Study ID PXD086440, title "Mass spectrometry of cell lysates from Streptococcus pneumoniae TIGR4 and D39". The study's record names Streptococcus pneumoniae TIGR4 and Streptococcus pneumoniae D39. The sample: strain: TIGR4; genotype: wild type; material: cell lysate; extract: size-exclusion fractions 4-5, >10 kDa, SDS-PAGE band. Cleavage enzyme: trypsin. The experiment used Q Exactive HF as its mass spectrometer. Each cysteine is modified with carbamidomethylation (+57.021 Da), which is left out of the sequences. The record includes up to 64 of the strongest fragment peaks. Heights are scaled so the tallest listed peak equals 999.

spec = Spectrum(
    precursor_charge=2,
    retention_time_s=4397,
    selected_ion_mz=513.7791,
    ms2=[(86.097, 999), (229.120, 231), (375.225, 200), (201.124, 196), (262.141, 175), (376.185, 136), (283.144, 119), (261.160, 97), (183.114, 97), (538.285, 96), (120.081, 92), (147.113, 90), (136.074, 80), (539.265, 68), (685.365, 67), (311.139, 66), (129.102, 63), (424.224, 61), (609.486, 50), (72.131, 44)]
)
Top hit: IDIFYLDK
Posterior probability: 0.98
Mass error: +0.3 ppm
Bonds covered: 6 of 7
From protein: Carbamoyl phosphate synthase large chain (carB, Q04K48)
Location: 454-461
Protein's organism: Streptococcus pneumoniae
Neutral mass: 1025.544 Da
Order taken from the database: I1-D2
Assigned peaks: 86.097 is immonium L/I; 120.081 is immonium F; 129.102 is y1-H2O; 136.074 is immonium Y; 147.113 is y1; 201.124 is a2; 229.120 is b2; 261.160 is internal IF; 262.141 is y2; 283.144 is internal FY-CO; 311.139 is internal FY; 375.225 is y3; 424.224 is internal IFY; 538.285 is y4; 685.365 is y5